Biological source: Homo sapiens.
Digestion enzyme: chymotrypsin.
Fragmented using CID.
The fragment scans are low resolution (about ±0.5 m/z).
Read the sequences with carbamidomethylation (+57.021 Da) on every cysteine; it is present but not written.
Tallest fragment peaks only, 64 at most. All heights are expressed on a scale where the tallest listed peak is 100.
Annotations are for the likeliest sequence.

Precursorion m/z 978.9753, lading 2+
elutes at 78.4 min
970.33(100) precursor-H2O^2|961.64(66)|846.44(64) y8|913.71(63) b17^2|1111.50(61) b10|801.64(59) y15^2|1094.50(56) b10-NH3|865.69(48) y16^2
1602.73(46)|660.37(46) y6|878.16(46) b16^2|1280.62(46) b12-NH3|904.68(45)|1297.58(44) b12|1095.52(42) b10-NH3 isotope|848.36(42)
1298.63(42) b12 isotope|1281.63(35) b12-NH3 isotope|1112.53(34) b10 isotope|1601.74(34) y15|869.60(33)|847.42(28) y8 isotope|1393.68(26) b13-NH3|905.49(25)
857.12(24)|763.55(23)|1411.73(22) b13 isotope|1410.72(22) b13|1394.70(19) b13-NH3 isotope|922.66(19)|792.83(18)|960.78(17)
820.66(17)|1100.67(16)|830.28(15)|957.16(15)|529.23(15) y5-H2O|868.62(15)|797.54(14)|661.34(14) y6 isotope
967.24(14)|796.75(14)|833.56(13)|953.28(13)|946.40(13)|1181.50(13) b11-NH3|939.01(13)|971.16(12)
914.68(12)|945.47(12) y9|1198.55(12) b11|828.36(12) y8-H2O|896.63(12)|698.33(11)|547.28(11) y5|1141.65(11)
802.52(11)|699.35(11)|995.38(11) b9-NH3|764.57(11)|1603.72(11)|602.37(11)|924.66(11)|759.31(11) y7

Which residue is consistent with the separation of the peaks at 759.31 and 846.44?
Between the peaks lies a gap of 87.13, matching serine (S), for which the residue mass is 87.03.

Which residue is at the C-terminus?
L/I, leucine or isoleucine.

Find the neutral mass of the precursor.
Take the m/z, subtract 1.00728, multiply what remains by 2, and you get 1955.936 Da.

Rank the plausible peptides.
QVQPGDRCAVSVLDNDAL
Reliability: high

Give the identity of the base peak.
The peak at m/z 970.33 is precursor-H2O^2: the whole peptide after loss of water.